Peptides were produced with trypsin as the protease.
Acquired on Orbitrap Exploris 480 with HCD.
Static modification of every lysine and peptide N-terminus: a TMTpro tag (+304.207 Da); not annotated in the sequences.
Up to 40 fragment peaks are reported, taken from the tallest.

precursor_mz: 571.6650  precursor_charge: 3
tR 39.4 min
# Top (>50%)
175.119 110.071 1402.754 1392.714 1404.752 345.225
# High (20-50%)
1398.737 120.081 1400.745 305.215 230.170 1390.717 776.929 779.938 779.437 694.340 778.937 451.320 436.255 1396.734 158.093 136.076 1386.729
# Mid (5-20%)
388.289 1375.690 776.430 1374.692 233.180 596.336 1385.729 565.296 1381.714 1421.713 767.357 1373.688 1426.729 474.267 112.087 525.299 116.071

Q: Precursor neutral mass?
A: Using (m/z − 1.00728) × 3, the mass is 1711.973 Da.

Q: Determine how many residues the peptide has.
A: Peptide length = 9 residues.

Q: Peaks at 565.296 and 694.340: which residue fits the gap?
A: It works out to 129.044, which fits glutamate (E) (residue mass 129.043).

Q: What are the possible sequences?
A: MEELKEGLR (0.99)

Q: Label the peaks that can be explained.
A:
R-NH3 immonium: 112.087
y1-NH3: 158.093
y1: 175.119
intact tag: 305.215
y3: 345.225
b1: 436.255
y4: 474.267
b2: 565.296
b3: 694.340

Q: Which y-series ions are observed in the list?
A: y1, y3 and y4.

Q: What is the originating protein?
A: Leucine-rich repeat flightless-interacting protein 2 (LRRFIP2, Q9Y608), residues 442 to 450.

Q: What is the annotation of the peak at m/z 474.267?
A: The peak at m/z 474.267 is assigned to y4, which represents the last 4 residues (EGLR), charge 1+.

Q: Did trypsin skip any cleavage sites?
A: The count is 1, after K5.